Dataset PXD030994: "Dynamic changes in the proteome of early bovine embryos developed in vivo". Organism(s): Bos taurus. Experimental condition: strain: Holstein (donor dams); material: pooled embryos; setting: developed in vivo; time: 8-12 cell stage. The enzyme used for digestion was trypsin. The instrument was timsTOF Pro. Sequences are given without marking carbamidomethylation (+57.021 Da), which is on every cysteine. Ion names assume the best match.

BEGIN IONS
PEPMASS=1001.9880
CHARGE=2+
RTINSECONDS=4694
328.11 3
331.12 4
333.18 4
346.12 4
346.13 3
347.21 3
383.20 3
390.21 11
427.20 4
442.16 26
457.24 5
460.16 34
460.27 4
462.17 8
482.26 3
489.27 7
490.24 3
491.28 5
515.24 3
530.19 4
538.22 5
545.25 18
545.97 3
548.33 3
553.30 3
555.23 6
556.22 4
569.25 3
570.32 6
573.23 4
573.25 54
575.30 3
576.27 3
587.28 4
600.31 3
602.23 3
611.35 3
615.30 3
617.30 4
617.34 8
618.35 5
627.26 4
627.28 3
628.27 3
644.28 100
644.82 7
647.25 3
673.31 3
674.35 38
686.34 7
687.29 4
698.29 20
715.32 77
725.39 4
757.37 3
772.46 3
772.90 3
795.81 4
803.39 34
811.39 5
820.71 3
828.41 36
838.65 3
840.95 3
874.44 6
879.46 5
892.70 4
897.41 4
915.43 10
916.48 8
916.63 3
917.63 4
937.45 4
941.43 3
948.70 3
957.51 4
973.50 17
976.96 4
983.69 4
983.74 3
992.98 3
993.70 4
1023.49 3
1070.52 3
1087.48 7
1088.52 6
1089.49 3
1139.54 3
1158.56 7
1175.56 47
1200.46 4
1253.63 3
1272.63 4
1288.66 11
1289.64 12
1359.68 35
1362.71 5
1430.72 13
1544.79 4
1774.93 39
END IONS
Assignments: y4 at 390.21; y5 +V at 489.27; y6 +Q at 617.34; y7 +G at 674.35; y8 +E at 803.39; y9 +L at 916.48; y10 +G at 973.50; y11 +D at 1088.52; y12 +S at 1175.56; y13 +L at 1288.66; y13++ at 644.82; y14 +A at 1359.68; y15 +A at 1430.72; y19++ at 937.45; b3 +(ac)-SES at 346.12; b4 +N at 460.16; b5 +L at 573.25; b6 +A at 644.28; b7 +A at 715.32; b8 +L at 828.41; b9 +S at 915.43; b11 +DG at 1087.48; y6-NH3 at 600.31; y11-H2O at 1070.52; b3-H2O at 328.11; b4-H2O at 442.16; b5-H2O at 555.23; b5-NH3 at 556.22; b6-NH3 at 627.26; b7-NH3 at 698.29; b8-NH3 at 811.39; b9-H2O at 897.41; a5 at 545.25; prec-H2O++ at 992.98; internal ESN at 331.12
Suggested sequence: (ac)-SESNLAALSDGLEGQVSGAR (99%)
Modified residues: acetylation on the N-terminus
Elemental formula: C81H135N25O34
Intensity explained: 70%
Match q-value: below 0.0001
From protein: 2-hydroxyacyl-CoA lyase 1 (HACL1, F1MVP8)
Position in protein: 2-21
Species: Bos taurus
Measured neutral mass: 2001.961 Da
Residues the ladder does not order: E2-S3, S17-R20